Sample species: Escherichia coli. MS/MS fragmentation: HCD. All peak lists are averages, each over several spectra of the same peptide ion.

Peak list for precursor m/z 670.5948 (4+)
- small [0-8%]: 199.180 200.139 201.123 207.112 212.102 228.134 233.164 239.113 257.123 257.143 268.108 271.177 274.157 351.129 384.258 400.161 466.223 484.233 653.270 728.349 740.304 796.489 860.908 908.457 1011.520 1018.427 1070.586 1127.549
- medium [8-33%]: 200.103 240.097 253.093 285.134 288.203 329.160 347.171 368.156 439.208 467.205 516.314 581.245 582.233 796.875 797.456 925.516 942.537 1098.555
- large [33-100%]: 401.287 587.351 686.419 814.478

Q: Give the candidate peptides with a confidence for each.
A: QAFHDASFMLRPAHQQQVADILR
Probability correct: 0.99
Could also be: none in contention

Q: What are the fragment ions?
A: y(2) = 288.203, y(3) = 401.287, y(4) = 516.314, y(5) = 587.351, y(6) = 686.419, y(7) = 814.478, y(8) = 942.537, y(9) = 1070.586, b(2) = 200.103, b(3) = 347.171, b(4) = 484.233, y(2)-17 = 271.177, y(3)-17 = 384.258, y(7)-17 = 797.456, y(8)-17 = 925.516, b(3)-18 = 329.160, b(4)-18 = 466.223, b(4)-17 = 467.205, b(5)-18 = 581.245, b(5)-17 = 582.233, b(6)-17 = 653.270, b(7)-17 = 740.304, b(13)-17^2 = 728.349, b(14)-17^2 = 796.875, b(15)-17^2 = 860.908, int QV-28 = 200.139, int QV = 228.134, int HD = 253.093, int QQ = 257.123, int FH-28 = 257.143, int FH = 285.134, int FHD = 400.161

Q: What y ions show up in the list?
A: y2, y3, y4, y5, y6, y7, y8 and y9.